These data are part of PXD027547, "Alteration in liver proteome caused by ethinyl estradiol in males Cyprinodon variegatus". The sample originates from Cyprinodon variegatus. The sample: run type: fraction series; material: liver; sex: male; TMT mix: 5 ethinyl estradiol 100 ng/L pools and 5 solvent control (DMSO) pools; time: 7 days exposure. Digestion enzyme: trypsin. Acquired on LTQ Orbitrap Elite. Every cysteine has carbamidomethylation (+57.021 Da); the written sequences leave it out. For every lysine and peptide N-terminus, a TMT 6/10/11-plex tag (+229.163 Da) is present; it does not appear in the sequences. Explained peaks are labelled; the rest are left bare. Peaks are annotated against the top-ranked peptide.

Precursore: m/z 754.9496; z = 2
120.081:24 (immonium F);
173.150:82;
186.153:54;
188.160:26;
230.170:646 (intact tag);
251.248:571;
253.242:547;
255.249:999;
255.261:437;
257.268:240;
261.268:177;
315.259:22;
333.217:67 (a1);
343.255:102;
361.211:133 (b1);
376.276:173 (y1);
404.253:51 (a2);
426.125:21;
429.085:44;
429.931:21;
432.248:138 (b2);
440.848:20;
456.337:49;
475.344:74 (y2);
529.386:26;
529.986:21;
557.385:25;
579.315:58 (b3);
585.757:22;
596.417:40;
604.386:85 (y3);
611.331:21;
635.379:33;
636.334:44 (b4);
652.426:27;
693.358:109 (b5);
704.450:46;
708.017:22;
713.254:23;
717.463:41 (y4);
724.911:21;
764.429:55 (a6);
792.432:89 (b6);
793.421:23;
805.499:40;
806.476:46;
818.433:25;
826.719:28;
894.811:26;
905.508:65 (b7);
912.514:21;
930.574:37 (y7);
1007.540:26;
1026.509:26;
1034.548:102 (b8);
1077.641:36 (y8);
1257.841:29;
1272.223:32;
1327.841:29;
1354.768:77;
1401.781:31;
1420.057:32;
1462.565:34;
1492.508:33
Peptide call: MAFGGVLEVK
Match confidence: very strong
Chemical formula: C64[13C]8H119N13[15N]2O17S
Calculated monoisotopic mass: 1507.8838 Da
Share of listed intensity explained: 32%
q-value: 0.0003
Protein: Protein transport protein SEC23 (A0A3Q2GNZ3)
Organism: Cyprinodon variegatus
Order not fixed by the main ion series: none